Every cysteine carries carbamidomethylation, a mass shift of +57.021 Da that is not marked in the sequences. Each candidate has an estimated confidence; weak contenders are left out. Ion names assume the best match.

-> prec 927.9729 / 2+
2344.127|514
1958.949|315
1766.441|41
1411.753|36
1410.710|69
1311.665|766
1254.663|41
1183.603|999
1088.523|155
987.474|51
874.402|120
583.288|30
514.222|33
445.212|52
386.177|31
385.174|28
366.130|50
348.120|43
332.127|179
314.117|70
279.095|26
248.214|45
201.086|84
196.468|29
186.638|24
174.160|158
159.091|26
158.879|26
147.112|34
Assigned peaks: 201.09 b2, 314.12 b3-H2O, 332.13 b3, 445.21 b4, 583.29 b6-H2O, 874.40 y9, 987.47 y10, 1183.60 y12, 1311.67 y14
Putative peptide: EAMLVGAPVIGLNDS[Formyl]GGAR
Assignment confidence: outside chance
Measured neutral mass: 1853.931 Da

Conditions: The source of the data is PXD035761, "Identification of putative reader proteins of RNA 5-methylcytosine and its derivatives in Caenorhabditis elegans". Taxon: Caenorhabditis elegans. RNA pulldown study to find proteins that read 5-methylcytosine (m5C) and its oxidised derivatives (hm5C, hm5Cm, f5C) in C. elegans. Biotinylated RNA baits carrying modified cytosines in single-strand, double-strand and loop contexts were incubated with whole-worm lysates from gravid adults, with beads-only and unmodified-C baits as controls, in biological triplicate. Sample conditions: material: whole worm lysate, RNA bait pulldown; time: gravid adult; medium: NGM plates with E. coli HB101. For digestion, trypsin was used. Instrument = Q Exactive. These are deconvoluted peaks, so an ion of higher charge, the precursor included, can appear at its 1+ m/z.